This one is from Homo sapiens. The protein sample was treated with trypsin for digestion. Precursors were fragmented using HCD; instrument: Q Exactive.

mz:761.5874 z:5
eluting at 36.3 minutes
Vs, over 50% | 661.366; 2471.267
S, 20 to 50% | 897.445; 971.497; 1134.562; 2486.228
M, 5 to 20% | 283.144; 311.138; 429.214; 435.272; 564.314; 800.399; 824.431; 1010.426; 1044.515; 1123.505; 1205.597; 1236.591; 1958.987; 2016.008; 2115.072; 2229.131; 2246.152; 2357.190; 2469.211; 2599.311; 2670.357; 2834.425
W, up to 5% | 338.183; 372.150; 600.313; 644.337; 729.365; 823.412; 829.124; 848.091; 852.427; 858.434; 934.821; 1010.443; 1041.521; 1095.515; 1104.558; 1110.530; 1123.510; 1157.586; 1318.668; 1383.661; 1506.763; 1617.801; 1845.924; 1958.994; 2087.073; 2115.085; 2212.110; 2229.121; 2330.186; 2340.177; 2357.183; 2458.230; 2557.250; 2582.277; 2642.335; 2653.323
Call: LHSMKEGIHAQQKEPMIGVNQELAYFYPELFR (0.99)
Mods: none
Precursor error: +1.1 ppm
Bond coverage: 16 of 31
Source protein: Alpha-S1-casein (CSN1S1, P02662)
Organism: Bos taurus
Observed mass: 3802.901 Da
Ion assignments: 283.14 internal YF-CO | 311.14 internal YF | 338.18 b3 | 372.15 internal NQE | 435.27 y3 | 564.31 y4 | 644.34 y5-NH3 | 661.37 y5 | 800.40 b14-H2O++ | 824.43 y6 | 971.50 y7 | 1104.56 b10 | 1134.56 y8 | 1205.60 y9 | 1845.92 b16 | 1958.99 b17 | 2016.01 b18 | 2115.09 b19 | 2212.11 b20-NH3 | 2229.13 b20 | 2340.18 b21-NH3 | 2357.18 b21 | 2458.23 a22 | 2469.21 b22-NH3 | 2486.23 b22 | 2582.28 b23-NH3 | 2599.31 b23 | 2653.32 b24-NH3 | 2670.36 b24